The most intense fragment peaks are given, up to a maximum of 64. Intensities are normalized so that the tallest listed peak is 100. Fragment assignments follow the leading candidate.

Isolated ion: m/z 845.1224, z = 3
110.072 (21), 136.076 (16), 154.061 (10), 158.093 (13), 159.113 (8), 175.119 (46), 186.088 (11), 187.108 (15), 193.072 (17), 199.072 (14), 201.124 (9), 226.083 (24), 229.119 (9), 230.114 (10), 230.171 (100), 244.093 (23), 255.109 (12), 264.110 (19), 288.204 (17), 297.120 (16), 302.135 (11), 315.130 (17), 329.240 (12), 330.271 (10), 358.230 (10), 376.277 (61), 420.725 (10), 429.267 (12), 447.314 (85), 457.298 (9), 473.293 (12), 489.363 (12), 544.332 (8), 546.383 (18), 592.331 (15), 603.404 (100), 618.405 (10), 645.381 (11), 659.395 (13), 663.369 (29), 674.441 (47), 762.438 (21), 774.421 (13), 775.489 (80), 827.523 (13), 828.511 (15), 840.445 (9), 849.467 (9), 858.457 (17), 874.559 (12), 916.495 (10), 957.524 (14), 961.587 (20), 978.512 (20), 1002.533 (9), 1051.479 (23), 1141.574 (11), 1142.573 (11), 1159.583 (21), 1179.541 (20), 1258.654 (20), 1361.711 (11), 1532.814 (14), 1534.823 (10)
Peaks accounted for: y1 +K(+229.16) (376.277), y2 +A (447.314), y3 +V (546.383), y4 +G (603.404), y5 +A (674.441), y6 +T (775.489), y7 +V (874.559), y8 +S (961.587), b2 +EN (244.093), b3 +A (315.130), b6 +ADK(+229.16) (858.457), b7 +V (957.524), b9 +SD (1159.583), b10 +V (1258.654), y7-NH3++ (429.267), b2-H2O (226.083), b3-H2O (297.120), b6-H2O (840.445), b6-H2O++ (420.725), b9-H2O (1141.574), int. NA-CO (158.093), int. VS-CO (159.113), int. NA (186.088), int. VS (187.108), int. VT (201.124), int. VE (229.119), int. TAG (230.114), int. VSD (302.135), int. DK(+229.16) (473.293), int. ADK(+229.16) (544.332), int. DK(+229.16)VS (659.395), cleaved tag (230.171), b9-H2O isotope (1142.573)
Ranking: {"ENAADK(+229.16)VSDVENASVTAGVAK(+229.16)": "99%"}
Formula: C101[13C]8H183N27[15N]2O39; Monoisotopic mass: 2532.3437 Da; Bonds covered: 14 of 20; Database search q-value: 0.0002; Observed mass: 2532.345 Da; Order not fixed by the main ion series: E1-N2, A4-K6, S8-D9, E11-A13

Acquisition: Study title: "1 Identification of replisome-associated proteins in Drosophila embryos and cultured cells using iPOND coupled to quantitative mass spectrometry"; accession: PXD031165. Biological source: Drosophila melanogaster. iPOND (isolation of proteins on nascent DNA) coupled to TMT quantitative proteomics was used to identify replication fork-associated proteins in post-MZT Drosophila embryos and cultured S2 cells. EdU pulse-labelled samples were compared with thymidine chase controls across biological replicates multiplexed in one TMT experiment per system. The sample: extract: iPOND streptavidin pull-down of EdU-labelled nascent chromatin; multiplexed conditions: EdU pulse and thymidine chase replicates. Enzymatic digestion was performed using trypsin. Method used for fragmentation: HCD.